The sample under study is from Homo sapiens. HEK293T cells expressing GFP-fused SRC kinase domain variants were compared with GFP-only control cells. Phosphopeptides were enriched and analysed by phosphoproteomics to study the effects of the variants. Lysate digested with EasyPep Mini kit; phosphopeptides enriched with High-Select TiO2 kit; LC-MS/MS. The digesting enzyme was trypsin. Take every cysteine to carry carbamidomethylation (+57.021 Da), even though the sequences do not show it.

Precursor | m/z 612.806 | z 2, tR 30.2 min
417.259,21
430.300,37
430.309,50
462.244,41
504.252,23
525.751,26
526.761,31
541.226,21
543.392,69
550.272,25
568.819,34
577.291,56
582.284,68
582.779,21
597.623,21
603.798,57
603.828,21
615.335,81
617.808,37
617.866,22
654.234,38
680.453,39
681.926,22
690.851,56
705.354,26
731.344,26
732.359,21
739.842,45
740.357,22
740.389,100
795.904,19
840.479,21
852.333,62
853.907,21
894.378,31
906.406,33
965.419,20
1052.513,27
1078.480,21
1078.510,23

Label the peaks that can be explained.
543.392 = y5; 852.333 = b7; 603.798 = precursor-H2O 2+; 577.291 = y9 2+; 462.244 = y7 2+; 680.453 = y6; 430.300 = y4; 526.761 = y8 2+; 1052.513 = y8; 1078.510 = b9; 965.419 = b8

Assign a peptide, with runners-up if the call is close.
ATEY(ph)HLGLLK
Probability: 99%
Other contenders: n/a

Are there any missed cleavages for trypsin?
The peptide contains none.

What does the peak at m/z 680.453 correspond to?
The ion y6 accounts for m/z 680.453: the last 6 residues (HLGLLK), charge 1+.